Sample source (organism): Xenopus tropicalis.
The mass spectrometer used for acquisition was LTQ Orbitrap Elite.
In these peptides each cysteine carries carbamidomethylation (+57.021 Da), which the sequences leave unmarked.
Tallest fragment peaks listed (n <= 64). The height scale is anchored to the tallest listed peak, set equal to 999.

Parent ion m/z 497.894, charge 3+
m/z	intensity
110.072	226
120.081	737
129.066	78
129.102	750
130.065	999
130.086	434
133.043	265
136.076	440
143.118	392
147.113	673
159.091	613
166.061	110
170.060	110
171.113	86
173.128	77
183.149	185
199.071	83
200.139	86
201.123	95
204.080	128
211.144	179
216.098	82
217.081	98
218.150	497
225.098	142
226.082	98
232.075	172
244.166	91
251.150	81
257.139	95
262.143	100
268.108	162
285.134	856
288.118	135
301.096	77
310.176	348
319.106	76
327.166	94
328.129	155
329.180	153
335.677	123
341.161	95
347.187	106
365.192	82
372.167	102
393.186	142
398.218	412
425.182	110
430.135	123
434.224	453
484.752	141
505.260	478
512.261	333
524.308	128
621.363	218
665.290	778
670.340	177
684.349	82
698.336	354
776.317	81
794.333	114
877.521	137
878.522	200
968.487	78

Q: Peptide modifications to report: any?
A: Negative.

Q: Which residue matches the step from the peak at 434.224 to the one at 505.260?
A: The spacing of 71.036 matches alanine (A), whose residue mass is 71.037.

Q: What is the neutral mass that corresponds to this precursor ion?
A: Neutral mass = 3 × (m/z − 1.00728) = 1490.660 Da.

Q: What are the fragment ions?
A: imm(H) at 110.072, imm(F) at 120.081, y1-H2O at 129.102, y1-NH3 at 130.086, imm(C(cam)) at 133.043, y1 at 147.113, imm(W) at 159.091, int SE-H2O at 199.071, y2-H2O at 200.139, y2-NH3 at 201.123, int CA-CO at 204.080, int SE at 217.081, y2 at 218.150, int CA at 232.075, int HI at 251.150, a2 at 257.139, b2 at 285.134, int ASE at 288.118, int CAS-H2O at 301.096, int CAS at 319.106, y3-H2O at 329.180, b5-NH3++ at 341.161, int HIN at 365.192, b3 at 398.218, y4 at 434.224, y5 at 505.260, b4 at 512.261, y6 at 665.290, a5 at 670.340, b5 at 698.336, y7-H2O at 776.317, y7 at 794.333

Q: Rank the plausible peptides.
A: FHINWECASEAK (confidence 99%)

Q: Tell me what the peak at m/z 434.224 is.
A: The peak at m/z 434.224 is the ion y4, which here means the last 4 residues (SEAK), charge 1+.

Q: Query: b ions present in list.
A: b2, b3, b4 and b5.

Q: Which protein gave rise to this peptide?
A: Histone chaperone asf1b (asf1b, Q6DIP1), residues 149 to 160.